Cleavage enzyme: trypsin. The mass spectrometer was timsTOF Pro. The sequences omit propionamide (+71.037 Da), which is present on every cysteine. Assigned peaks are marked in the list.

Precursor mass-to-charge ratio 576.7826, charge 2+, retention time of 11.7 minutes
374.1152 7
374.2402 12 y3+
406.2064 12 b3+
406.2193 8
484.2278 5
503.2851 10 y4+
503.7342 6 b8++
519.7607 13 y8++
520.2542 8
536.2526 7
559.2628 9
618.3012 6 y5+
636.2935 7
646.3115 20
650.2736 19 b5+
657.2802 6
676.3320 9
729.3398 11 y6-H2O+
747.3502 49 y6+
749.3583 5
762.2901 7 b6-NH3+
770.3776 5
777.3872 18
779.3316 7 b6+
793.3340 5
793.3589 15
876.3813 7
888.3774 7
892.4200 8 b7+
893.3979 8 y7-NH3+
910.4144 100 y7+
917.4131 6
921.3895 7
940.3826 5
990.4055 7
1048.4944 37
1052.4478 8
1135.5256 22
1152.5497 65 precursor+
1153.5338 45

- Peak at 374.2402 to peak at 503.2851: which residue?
  Gap: 129.0449 | Match: glutamate (E) | Residue mass: 129.0426

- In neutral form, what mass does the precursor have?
  1151.551 Da [(m/z − 1.00728) × 2].

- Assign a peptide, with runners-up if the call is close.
  NKYEDEINK
Match confidence: 0.99